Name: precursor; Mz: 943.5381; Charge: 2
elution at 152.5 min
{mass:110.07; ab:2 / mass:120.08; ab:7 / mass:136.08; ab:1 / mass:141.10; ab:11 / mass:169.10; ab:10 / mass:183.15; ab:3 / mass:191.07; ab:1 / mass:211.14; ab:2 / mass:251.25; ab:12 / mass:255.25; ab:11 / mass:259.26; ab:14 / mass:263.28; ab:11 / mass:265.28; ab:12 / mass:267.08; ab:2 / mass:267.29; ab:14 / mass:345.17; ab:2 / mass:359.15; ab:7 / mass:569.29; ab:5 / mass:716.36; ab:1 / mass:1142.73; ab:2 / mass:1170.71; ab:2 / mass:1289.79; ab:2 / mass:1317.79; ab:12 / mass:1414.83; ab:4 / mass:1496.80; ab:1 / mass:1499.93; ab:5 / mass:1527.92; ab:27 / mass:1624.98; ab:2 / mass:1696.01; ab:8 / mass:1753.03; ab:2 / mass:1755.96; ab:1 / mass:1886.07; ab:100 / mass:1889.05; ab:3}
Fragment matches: 191.07 [y_2], 359.15 [y_4], 569.29 [y_6], 716.36 [y_7], 1170.71 [b_8], 1317.79 [b_9], 1414.83 [b_10], 1527.92 [b_11], 1624.98 [b_12], 1696.01 [b_13], 1753.03 [b_14], 1289.79 [a_9], 1499.93 [a_11], 1886.07 [parent], 120.08 [imm(F)]
Proposed peptides:
#1 [+304.2071]-ERPISLGIFPLPAGD (almost certain, 99%)
Modified residues: a TMTpro tag on the N-terminus
Chemical formula: C81[13C]7H141N19[15N]2O24
Calculated mass: 1885.0634 Da
Error: -0.9 ppm
Explained intensity: 62%
Cleavages seen: 7 of 14

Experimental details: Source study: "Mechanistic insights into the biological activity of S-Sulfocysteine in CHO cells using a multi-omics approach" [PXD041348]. Material from Cricetulus griseus was analysed. Sample details: run type: fraction series; strain: CHO-K1 GS; material: cells; extract: tryptic peptides, high pH reversed-phase fraction; fraction: fraction 3. Proteolytic enzyme: trypsin. Measurements were performed with timsTOF Pro as the instrument.